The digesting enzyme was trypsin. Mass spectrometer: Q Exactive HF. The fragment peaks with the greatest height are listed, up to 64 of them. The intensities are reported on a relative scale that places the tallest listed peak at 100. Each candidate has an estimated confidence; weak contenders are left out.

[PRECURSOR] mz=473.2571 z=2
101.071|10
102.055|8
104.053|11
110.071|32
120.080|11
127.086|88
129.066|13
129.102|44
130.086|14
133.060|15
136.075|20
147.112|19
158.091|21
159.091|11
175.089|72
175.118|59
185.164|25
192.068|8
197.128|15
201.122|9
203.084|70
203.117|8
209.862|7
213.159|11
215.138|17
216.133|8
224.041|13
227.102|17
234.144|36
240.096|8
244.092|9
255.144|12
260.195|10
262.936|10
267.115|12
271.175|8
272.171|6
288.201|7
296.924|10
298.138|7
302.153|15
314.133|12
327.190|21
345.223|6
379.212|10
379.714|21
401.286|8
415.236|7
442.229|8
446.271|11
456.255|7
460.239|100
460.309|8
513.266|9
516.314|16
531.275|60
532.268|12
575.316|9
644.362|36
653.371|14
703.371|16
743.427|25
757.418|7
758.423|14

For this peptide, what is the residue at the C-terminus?
That is lysine (K).

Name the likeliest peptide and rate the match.
1. AMVIAPESK - 99%

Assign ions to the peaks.
460.239 → y4
175.089 → a2
203.084 → b2
531.275 → y5
129.102 → y1-H2O
234.144 → y2
644.362 → y6
743.427 → y7
147.112 → y1
302.153 → b3
130.086 → y1-NH3
314.133 → PES internal
104.053 → M immonium
513.266 → y5-H2O
102.055 → E immonium
442.229 → y4-H2O
216.133 → y2-H2O
298.138 → APE internal
415.236 → b4

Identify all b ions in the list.
b2, b3 and b4.

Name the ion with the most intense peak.
m/z 460.239 = y4; the last 4 residues (PESK), charge 1+.

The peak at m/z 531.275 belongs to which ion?
For m/z 531.275, the assignment is y5: the last 5 residues (APESK), charge 1+.

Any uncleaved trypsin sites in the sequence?
None.